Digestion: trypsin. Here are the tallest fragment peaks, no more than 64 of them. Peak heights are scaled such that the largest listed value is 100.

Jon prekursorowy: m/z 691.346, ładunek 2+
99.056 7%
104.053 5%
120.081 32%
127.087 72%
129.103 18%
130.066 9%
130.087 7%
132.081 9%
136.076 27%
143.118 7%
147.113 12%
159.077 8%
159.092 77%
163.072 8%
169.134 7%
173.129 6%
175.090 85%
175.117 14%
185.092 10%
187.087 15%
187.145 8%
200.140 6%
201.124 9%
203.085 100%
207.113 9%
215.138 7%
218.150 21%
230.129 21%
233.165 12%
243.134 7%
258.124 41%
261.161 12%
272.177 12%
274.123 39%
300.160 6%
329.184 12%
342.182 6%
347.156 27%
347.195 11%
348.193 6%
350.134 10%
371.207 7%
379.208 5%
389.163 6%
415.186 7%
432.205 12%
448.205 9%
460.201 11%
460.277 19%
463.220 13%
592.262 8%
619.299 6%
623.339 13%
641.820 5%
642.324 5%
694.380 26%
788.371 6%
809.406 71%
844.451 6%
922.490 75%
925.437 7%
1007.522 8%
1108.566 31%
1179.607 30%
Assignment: AMAWLDAYLEAK
Conf.: 99%
Modifications: none; Chemical formula: C64H96N14O18S; Calculated monoisotopic mass: 1380.6748 Da; Share of listed intensity explained: 69%
Matched peaks:
| m/z | ion |
|---|---|
| 147.11 | y1 |
| 218.15 | y2 |
| 347.20 | y3 |
| 460.28 | y4 |
| 623.34 | y5 |
| 694.38 | y6 |
| 809.41 | y7 |
| 922.49 | y8 |
| 1108.57 | y9 |
| 1179.61 | y10 |
| 203.09 | b2 |
| 274.12 | b3 |
| 460.20 | b4 |
| 129.10 | y1-H2O |
| 130.09 | y1-NH3 |
| 200.14 | y2-H2O |
| 201.12 | y2-NH3 |
| 329.18 | y3-H2O |
| 175.09 | a2 |
| 432.21 | a4 |
| 215.14 | internal LE-CO |
| 230.13 | internal AW-CO |
| 243.13 | internal LE |
| 258.12 | internal AW |
| 348.19 | internal AYL |
| 350.13 | internal DAY |
| 371.21 | internal AWL |
| 389.16 | internal MAW |
| 463.22 | internal LDAY |
| 104.05 | imm(M) |
| 136.08 | imm(Y) |
| 159.09 | imm(W) |